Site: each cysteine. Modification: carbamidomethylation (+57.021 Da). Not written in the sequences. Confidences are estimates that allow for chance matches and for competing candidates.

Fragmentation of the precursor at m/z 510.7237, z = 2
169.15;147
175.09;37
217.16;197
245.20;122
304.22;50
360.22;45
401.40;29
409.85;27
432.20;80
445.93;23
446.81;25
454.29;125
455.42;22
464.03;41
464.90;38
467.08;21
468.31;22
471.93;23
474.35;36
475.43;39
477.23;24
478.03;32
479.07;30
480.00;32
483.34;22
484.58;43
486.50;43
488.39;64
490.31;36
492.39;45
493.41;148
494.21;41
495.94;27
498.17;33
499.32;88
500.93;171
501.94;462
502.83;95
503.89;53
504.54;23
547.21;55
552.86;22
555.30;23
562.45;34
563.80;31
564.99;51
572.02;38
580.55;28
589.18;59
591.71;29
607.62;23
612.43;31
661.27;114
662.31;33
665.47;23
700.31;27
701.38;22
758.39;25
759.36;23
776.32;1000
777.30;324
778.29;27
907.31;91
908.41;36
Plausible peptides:
1) LMDNDQER [99%]
Modified residues: none | Molecular formula: C39H65N13O17S | Calculated monoisotopic mass: 1019.4342 Da | Observed mass: 1019.433 Da | Order not shown by the fragments: none
Assigned peaks: y1 (175.09); a2 (217.16); b2 (245.20); y2 (304.22); b3 (360.22); y3 (432.20); y7++ (454.29); prec-H2O++ (501.94); y4 (547.21); b5 (589.18); y5 (661.27); y5 isotope (662.31); b6-NH3 (700.31); y6-H2O (758.39); y6 (776.32); y6 isotope (777.30); y7 (907.31); y7 isotope (908.41)

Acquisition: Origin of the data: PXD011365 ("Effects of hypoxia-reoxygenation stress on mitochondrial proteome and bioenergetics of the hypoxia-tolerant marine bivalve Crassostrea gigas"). The specimen is from Magallana gigas. Sample conditions: material: gill mitochondria; extract: phosphoprotein-enriched mitochondrial proteins. The peptides come from proteins digested with trypsin. MS2 resolution: low (0.5 m/z tolerance).